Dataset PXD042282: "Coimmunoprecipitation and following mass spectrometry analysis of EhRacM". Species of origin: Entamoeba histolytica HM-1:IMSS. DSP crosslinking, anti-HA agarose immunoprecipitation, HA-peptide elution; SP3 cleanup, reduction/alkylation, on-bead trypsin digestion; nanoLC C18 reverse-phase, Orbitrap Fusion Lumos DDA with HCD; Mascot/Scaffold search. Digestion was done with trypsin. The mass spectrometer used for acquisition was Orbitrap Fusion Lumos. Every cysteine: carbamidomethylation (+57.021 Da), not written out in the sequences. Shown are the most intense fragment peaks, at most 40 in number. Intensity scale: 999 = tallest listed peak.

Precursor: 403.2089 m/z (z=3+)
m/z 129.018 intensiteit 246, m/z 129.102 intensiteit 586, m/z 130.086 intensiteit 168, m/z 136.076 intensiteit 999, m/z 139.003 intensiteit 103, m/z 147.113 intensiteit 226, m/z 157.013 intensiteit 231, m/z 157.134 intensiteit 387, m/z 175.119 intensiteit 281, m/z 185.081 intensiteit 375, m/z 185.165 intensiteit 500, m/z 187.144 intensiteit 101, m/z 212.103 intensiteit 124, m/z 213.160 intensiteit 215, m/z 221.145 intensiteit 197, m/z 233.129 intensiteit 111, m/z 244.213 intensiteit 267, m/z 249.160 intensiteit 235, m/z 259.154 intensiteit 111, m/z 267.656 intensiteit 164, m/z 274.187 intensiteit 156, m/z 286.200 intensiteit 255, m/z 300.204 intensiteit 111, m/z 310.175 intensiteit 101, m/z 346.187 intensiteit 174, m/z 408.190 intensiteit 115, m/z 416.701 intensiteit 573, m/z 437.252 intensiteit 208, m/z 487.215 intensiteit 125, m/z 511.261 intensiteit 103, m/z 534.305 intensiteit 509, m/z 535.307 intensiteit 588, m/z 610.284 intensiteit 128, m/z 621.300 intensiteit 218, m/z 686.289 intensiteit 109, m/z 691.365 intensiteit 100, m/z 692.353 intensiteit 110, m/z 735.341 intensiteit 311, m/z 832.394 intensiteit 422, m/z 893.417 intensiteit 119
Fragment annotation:
  147.113 y1 +K
  310.175 y2 +Y
  621.300 y5 +SSH
  735.341 y6 +N
  832.394 y7 +P
  416.701 y7(2+)
  213.160 b2 +VL
  129.102 y1-H2O
  130.086 y1-NH3
  408.190 y7-NH3(2+)
  185.165 a2
  686.289 PNSSHY internal
  136.076 Y immonium
Peptide candidates:
#1 VLYPNSSHYK (prob. 99%)
Mods: none
Monoisotopic mass: 1206.6033 Da
Precursor error: +1.3 ppm
Share of listed intensity explained: 45%
Bonds covered: 6 of 9
Source protein: Alpha-1,4 glucan phosphorylase (EHI_096830, C4LWJ2)
Organism: Entamoeba histolytica
Measured neutral mass: 1206.605 Da
Order taken from the database: V1-L2, S6-H8